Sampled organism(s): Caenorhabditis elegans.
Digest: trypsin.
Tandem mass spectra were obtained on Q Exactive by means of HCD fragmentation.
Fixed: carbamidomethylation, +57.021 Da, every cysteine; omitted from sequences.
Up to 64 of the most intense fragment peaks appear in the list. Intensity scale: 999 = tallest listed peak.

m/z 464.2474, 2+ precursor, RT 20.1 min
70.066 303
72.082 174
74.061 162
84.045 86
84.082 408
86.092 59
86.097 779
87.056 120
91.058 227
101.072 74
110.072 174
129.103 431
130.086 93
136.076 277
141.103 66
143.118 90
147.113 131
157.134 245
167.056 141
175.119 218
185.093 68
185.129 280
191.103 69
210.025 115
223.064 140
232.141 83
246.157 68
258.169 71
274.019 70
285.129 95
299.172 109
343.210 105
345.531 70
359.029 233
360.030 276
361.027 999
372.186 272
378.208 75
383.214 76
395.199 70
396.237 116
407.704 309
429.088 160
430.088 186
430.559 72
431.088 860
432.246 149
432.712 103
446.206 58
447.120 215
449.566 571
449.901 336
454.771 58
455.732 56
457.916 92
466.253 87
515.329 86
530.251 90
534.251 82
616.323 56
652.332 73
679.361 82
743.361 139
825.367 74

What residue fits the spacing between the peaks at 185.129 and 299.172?
The spacing of 114.043 matches asparagine (N), whose residue mass is 114.043.

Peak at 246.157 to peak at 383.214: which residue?
Peak-to-peak difference 137.057; matches histidine (H), residue mass 137.059.

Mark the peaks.
y1 at 175.12, y2 at 246.16, y3 at 383.21, y4 at 530.25, y6 at 743.36, y6++ at 372.19, y7++ at 407.70, b2 at 185.13, b3 at 299.17, y4-CH4SO at 466.25, y6-CH4SO at 679.36, a2 at 157.13, parent-CH4SO++ at 432.25, parent-NH3++ at 455.73, Imm-V at 72.08, Imm-L/I at 86.10, Imm-N at 87.06, Imm-H at 110.07

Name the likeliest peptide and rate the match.
  LANVM(ox)HAR	0.99

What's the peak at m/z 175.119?
The ion at m/z 175.119 is y1, corresponding to the last residue (R), charge 1+.

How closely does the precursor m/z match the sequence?
theoretical_mz=464.2451; error=+5.0 ppm.

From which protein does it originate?
DeHydrogenases, Short chain (dhs-22, Q9XVS9), residues 215 to 222.

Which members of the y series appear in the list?
y1, y2, y3, y4, y6 and y7.